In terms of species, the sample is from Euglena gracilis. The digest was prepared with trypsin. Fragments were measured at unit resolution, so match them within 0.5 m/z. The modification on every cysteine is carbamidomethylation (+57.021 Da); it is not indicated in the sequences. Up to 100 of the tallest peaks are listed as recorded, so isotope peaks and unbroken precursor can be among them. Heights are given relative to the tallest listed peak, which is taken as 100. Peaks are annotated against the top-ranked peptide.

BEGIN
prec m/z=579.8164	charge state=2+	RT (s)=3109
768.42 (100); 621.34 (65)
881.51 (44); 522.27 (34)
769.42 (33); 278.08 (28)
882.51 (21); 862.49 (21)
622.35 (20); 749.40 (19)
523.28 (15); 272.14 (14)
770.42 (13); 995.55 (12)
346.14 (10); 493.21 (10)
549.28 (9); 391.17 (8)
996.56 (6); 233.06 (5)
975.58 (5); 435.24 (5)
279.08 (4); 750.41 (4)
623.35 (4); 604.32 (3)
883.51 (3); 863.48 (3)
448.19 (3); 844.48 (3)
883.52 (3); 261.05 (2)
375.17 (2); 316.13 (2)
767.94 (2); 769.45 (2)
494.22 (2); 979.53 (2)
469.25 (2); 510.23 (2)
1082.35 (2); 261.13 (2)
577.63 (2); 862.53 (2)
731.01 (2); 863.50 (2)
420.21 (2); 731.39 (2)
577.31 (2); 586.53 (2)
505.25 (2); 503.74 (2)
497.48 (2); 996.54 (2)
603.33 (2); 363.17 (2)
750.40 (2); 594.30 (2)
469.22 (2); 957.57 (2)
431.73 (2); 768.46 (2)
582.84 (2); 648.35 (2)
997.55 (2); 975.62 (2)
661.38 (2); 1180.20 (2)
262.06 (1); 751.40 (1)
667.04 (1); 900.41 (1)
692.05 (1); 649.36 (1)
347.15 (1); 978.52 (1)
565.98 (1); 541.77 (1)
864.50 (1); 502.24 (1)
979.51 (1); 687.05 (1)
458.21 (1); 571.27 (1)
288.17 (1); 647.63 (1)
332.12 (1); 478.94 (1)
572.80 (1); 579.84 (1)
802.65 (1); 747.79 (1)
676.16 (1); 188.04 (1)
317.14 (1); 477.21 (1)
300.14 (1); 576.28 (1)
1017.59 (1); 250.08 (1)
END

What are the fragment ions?
- b2-NH3, 261.05
- b2, 278.08
- b3, 391.17
- y3, 435.24
- y4, 522.27
- y4 isotope, 523.28
- y5-NH3, 604.32
- y5, 621.34
- y5 isotope, 622.35
- y6, 768.42
- y7, 881.51
- y7 isotope, 882.51
- y8, 995.55
- y8 isotope, 996.54

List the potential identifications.
  YNIFVSFLR (0.99)

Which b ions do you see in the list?
b2 and b3.

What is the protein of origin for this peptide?
Large ribosomal subunit protein bL20c (rpl20, P07133), residues 79 to 87.